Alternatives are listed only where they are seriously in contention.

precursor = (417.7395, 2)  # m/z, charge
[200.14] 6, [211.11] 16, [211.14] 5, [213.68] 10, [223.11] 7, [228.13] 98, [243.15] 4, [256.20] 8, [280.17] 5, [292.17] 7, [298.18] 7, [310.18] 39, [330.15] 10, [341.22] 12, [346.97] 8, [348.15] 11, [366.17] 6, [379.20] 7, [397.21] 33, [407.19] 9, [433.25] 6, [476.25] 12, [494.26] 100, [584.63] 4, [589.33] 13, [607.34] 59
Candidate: GK[+42.0106]LPSYK 95%
Mods: acetylation on K2
Molecular formula: C39H63N9O11
Theoretical neutral mass: 833.4647 Da
Precursor error: -0.3 ppm
Explained intensity: 88%
Observed mass: 833.464 Da
Residues the ladder does not order: G1-K2, Y6-K7
Peaks accounted for: 200.14 = a2 | 211.11 = b2-NH3 | 211.14 = LP internal | 228.13 = b2 | 280.17 = LPS-H2O internal | 292.17 = y2-H2O | 298.18 = LPS internal | 310.18 = y2 | 330.15 = PSY-H2O internal | 341.22 = b3 | 348.15 = PSY internal | 379.20 = y3-H2O | 397.21 = y3 | 476.25 = y4-H2O | 494.26 = y4 | 589.33 = y5-H2O | 607.34 = y5

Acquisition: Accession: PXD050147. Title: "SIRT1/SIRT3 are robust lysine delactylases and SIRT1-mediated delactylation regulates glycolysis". Organism(s): Homo sapiens. HepG2 cell lysates were digested in solution with trypsin. Peptides were enriched with pan anti-Kla or pan anti-Kac antibody beads in NETN buffer, eluted with 0.1% TFA, and analysed label-free on a Q Exactive HF. Sample details: strain: HepG2; material: cells; health: hepatoblastoma; genotype: wild type; extract: lysine acetylation peptide enrichment (pan anti-Kac). Digestion: trypsin. The fragmentation method was HCD, and the measurements were made on Q Exactive HF.